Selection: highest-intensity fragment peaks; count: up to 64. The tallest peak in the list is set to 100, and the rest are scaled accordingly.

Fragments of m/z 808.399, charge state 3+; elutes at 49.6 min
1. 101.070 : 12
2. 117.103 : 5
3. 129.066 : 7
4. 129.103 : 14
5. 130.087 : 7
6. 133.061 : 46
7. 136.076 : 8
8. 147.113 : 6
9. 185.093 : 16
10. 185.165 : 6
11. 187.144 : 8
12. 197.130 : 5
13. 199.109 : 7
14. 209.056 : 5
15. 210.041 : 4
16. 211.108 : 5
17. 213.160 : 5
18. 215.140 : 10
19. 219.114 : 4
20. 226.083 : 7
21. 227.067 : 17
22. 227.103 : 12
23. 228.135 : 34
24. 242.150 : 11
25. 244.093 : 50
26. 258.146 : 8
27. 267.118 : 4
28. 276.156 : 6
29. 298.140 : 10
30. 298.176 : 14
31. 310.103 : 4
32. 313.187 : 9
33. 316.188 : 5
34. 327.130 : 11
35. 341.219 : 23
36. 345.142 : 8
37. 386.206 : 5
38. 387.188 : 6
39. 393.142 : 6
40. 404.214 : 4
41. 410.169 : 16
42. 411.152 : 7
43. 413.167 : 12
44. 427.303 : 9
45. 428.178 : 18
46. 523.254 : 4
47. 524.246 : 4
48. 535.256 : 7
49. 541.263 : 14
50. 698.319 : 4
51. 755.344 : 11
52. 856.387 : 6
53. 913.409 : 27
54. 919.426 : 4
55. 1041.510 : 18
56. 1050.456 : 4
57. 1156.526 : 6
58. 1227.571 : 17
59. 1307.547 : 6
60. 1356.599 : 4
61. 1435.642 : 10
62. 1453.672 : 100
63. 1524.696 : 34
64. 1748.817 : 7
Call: DQTTLVQLAPEADKGTGYMQEK, probability 99%
PTMs: none | Molecular formula: C103H167N27O38S | Monoisotopic mass: 2422.1686 Da | Explained intensity: 79% | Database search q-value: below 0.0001 | From protein: Uncharacterized protein TP-0789 domain-containing protein (HMPREF9195_02082, A0AA87NL71)
Fragment matches: 101.07 Imm-Q; 129.10 y1-18; 130.09 y1-17; 136.08 Imm-Y; 147.11 y1; 185.17 int LV-28; 187.14 int TL-28; 197.13 int TL-18; 199.11 int PE-28; 213.16 int LV; 215.14 int TL; 226.08 b2-18; 227.07 b2-17; 227.10 int PE; 228.14 int VQ; 242.15 int QL; 244.09 b2; 258.15 y2-18; 276.16 y2; 298.14 int APE; 298.18 int TTL-18; 313.19 int QLA; 316.19 int TTL; 327.13 b3-18; 341.22 int LVQ; 345.14 b3; 386.21 y3-18; 387.19 y3-17; 404.21 y3; 413.17 int PEAD; 428.18 b4-18; 535.26 y4; 541.26 b5-18; 698.32 y5; 755.34 y6; 856.39 y7; 913.41 y8; 1041.51 y9; 1156.53 y10; 1227.57 y11; 1356.60 y12; 1435.64 y13-18; 1453.67 y13; 1524.70 y14; 1748.82 y16-17

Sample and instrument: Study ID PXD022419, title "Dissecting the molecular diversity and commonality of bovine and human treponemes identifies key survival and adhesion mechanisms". Recorded for this sample: material: cell pellet. Protein digestion was performed with trypsin. Instrument for these spectra: Q Exactive.